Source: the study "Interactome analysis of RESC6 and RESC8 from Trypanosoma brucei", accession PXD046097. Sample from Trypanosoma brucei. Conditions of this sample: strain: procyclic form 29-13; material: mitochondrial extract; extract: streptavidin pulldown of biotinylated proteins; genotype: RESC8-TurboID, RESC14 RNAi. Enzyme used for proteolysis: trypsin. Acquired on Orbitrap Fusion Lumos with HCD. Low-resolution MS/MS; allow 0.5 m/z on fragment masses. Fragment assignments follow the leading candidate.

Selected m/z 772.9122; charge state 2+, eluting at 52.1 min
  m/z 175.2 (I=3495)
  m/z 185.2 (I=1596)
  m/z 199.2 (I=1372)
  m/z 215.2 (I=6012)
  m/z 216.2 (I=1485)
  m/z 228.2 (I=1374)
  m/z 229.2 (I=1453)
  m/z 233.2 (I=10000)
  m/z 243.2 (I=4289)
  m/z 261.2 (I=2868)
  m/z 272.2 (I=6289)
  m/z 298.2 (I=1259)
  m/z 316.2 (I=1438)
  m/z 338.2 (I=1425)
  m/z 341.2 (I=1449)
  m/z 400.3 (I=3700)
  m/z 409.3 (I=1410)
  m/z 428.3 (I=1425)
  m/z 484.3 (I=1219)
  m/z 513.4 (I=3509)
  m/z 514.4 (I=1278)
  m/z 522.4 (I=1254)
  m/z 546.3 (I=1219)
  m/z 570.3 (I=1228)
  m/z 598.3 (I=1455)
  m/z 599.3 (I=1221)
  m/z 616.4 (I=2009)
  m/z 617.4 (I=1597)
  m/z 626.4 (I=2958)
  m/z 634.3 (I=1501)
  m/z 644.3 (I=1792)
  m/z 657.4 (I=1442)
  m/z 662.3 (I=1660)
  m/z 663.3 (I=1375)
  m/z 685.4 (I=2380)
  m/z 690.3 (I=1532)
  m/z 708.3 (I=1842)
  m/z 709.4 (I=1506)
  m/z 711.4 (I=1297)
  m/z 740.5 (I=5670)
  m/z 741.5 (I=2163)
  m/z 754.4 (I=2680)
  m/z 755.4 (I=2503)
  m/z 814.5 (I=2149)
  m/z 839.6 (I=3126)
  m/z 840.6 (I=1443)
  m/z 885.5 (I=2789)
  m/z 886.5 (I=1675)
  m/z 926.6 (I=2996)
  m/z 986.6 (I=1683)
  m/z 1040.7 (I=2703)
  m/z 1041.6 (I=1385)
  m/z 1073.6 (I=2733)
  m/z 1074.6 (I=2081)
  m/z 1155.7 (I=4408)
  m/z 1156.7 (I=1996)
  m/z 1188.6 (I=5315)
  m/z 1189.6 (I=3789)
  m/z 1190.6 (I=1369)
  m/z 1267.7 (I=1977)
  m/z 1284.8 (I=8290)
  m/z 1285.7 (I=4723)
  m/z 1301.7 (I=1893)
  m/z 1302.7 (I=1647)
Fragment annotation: y1 +R (175.2) | y2 +P (272.2) | y3 +Q (400.3) | y4 +L (513.4) | y5 +L (626.4) | y6 +N (740.5) | y7 +V (839.6) | y8 +S (926.6) | y9 +N (1040.7) | y10 +D (1155.7) | y11 +E (1284.8) | b2 +FI (261.2) | y11-NH3 (1267.7) | b2-H2O (243.2) | a2 (233.2) | y4 isotope (514.4) | y6 isotope (741.5) | y7 isotope (840.6) | y9 isotope (1041.6) | y10 isotope (1156.7) | y11 isotope (1285.7)
Top candidate: FIEDNSVNLLQPR - 99%
Modifications: none | Formula: C68H109N19O22 | Precursor mass error: +6.7 ppm | Share of listed intensity explained: 49% | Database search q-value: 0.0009 | Neutral mass: 1543.810 Da | Order taken from the database: F1-I2